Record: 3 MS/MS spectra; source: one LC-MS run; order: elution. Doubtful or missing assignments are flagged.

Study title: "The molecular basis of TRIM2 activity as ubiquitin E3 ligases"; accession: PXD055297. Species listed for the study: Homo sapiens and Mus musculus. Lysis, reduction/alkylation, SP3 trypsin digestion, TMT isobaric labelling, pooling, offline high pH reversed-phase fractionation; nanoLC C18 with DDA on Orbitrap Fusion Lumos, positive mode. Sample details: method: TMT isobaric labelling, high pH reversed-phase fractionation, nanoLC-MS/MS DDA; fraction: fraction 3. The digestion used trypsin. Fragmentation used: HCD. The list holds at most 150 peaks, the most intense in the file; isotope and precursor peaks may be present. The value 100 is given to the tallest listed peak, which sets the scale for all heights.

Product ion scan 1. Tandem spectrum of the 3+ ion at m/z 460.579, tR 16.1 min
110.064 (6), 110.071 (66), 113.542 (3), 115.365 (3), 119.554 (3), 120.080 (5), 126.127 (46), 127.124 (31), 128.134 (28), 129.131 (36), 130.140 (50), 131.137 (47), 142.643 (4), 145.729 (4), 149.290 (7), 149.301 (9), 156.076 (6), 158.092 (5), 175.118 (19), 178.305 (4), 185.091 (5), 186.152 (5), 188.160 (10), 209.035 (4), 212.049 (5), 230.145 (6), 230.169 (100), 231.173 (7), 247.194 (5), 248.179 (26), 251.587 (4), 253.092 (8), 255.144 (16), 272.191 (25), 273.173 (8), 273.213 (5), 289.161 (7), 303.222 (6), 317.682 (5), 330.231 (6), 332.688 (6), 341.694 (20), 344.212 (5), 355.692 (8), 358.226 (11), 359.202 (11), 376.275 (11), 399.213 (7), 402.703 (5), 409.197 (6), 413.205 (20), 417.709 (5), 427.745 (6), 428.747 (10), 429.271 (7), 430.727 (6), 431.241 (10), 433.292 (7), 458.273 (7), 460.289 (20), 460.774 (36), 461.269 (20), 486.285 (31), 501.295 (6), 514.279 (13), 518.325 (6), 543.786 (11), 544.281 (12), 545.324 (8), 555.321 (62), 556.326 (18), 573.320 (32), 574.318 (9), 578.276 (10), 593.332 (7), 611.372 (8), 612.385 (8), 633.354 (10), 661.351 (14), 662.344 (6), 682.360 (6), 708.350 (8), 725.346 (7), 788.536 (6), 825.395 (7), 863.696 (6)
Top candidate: [TMT6plex]-QQSHDPVSPR (confidence 0.98)
PTMs: a TMT 6/10/11-plex tag on the N-terminus
Theoretical neutral mass: 1378.7156 Da
Organism: Mus musculus
Residues the ladder does not order: S8-P9
Ions assigned:
110.071	imm(H)
126.127	reporter ion
127.124	reporter ion
128.134	reporter ion
129.131	reporter ion
130.140	reporter ion
131.137	reporter ion
158.092	y1-NH3
175.118	y1
230.169	tag ion
231.173	tag ion isotope
255.144	y2-NH3
330.231	a1
355.692	b4++
358.226	b1
359.202	y3
413.205	b5++
458.273	y4
486.285	b2
545.324	a3
555.321	y5
556.326	y5 isotope
573.320	b3
574.318	b3 isotope
825.395	b5

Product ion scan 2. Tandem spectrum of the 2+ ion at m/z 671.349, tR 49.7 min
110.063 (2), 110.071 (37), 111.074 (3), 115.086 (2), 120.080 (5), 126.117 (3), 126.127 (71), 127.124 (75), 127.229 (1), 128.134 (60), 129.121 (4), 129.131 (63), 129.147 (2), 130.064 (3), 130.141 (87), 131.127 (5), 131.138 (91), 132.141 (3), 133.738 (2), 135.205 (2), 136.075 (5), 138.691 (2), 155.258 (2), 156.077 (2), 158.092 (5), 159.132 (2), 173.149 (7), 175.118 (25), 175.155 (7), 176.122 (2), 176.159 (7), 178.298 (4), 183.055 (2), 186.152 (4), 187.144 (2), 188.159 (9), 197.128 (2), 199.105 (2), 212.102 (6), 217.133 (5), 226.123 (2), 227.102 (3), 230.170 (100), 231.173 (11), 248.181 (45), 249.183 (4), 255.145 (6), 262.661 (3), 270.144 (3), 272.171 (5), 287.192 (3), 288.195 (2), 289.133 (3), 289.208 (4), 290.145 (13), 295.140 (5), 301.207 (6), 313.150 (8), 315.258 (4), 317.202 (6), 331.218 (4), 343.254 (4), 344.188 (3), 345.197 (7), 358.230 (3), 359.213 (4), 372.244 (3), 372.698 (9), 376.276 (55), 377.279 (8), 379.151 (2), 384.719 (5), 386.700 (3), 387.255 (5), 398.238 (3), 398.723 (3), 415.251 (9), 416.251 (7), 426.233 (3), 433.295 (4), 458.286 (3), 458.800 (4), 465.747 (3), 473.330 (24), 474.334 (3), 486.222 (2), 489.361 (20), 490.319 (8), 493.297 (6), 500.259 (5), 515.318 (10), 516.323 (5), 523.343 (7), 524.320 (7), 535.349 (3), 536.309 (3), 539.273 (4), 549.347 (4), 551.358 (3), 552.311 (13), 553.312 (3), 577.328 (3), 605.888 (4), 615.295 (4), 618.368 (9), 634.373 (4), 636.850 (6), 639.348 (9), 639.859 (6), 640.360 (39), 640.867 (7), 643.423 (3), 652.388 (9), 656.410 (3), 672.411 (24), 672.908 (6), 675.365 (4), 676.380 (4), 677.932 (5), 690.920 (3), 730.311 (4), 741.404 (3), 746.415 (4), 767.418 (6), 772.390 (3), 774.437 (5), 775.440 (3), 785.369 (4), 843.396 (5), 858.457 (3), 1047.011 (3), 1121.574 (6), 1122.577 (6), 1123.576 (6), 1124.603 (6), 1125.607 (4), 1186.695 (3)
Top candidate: none found

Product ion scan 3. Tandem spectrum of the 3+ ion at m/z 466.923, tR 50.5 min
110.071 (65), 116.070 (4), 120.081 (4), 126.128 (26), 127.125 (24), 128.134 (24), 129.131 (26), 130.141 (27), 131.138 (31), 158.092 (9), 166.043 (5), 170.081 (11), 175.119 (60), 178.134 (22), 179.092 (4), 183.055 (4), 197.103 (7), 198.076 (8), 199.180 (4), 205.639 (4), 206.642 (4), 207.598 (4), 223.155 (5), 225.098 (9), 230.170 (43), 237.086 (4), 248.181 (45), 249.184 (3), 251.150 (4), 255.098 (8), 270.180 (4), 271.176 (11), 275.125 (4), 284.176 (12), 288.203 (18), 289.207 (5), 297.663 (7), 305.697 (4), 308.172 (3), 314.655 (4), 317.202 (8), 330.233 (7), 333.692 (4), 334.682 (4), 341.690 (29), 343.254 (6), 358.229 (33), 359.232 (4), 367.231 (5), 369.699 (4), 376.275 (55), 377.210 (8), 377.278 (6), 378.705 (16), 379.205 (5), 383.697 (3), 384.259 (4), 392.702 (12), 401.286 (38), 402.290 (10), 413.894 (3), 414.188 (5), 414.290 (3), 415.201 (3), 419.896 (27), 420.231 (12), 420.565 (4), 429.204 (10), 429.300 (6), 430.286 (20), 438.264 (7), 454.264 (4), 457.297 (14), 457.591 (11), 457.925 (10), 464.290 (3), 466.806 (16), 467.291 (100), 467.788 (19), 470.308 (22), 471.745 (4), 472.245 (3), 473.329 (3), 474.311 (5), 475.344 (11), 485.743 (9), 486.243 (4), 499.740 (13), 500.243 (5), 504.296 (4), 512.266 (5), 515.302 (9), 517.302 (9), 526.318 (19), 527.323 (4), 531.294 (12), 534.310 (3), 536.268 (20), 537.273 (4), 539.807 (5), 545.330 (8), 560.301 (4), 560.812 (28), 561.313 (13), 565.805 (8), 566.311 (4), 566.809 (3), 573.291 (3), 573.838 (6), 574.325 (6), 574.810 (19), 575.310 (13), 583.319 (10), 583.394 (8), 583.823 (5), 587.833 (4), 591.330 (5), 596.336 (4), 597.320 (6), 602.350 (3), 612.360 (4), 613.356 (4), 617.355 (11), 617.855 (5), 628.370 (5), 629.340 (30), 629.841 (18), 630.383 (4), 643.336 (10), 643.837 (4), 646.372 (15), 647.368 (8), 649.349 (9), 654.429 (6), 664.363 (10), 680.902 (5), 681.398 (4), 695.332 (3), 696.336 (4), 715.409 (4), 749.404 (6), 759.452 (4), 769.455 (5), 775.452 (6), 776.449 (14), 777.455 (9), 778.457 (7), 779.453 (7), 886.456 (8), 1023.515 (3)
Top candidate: no reliable match